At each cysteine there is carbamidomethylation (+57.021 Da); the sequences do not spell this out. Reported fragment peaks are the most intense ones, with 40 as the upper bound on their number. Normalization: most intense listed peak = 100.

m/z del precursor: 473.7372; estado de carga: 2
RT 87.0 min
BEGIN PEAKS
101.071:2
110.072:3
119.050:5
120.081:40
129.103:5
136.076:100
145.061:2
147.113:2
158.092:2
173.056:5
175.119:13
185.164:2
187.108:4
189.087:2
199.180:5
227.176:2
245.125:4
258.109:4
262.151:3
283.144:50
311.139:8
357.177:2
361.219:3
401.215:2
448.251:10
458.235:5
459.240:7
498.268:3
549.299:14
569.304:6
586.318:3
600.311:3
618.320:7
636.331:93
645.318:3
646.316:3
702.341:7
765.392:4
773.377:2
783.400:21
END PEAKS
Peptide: YFSTSVSR
P(correct): 0.99
Mods: none | Precursor error: +4.5 ppm | Explained intensity: 82% | Bond coverage: 7 of 7 | Observed mass: 945.460 Da | Stretches of unproven order: none
Fragment matches: 175.119 (y1), 262.151 (y2), 361.219 (y3), 448.251 (y4), 549.299 (y5), 636.331 (y6), 783.400 (y7), 311.139 (b2), 158.092 (y1-NH3), 245.125 (y2-NH3), 618.320 (y6-H2O), 765.392 (y7-H2O), 283.144 (a2), 187.108 (internal SV), 189.087 (internal ST), 120.081 (Imm-F), 136.076 (Imm-Y)

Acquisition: Sample organism: Homo sapiens. Sample conditions: fraction: 05. How were the ions fragmented? By HCD.